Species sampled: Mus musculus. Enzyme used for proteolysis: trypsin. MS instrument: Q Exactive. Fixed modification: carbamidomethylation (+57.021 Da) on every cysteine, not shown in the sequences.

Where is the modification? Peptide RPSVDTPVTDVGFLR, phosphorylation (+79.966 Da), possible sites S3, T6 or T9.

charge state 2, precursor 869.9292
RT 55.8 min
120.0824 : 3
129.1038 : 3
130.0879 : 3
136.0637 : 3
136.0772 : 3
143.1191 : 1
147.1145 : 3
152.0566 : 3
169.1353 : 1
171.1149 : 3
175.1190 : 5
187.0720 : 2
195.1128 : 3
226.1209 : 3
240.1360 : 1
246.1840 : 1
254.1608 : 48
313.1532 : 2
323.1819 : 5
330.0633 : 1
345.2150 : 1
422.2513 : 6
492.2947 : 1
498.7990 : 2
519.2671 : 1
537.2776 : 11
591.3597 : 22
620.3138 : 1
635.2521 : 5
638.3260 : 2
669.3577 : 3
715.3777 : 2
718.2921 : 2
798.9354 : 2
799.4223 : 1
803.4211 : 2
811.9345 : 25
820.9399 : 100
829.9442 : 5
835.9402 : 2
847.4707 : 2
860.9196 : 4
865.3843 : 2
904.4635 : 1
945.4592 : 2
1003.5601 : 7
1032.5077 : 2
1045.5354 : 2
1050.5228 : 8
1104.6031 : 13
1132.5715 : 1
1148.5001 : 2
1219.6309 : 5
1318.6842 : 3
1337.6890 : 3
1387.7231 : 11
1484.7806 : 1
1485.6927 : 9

A modification at S3 accounts for b5 at 635.2521, y10 at 1104.6031 and y11 at 1219.6309, whereas one at T6 does not. The site that agrees with b5 at 635.2521, y9 at 1003.5601 and y10 at 1104.6031 is S3 and not T9. The peptide is RPS(ph)VDTPVTDVGFLR, with the modification on S3.

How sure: 0.99
Matched peaks: 120.0824 = imm F; 175.1190 = y1; 254.1608 = b2; 323.1819 = b3-H3PO4; 422.2513 = b4-H3PO4; 492.2947 = y4; 537.2776 = b5-H3PO4; 591.3597 = y5; 635.2521 = b5; 638.3260 = b6-H3PO4; 718.2921 = b6-H2O; 820.9399 = p-H3PO4++; 860.9196 = p-H2O++; 1003.5601 = y9; 1050.5228 = b10-H3PO4; 1104.6031 = y10; 1148.5001 = b10; 1219.6309 = y11; 1318.6842 = y12; 1387.7231 = y13-H3PO4; 1484.7806 = y14-H3PO4; 1485.6927 = y13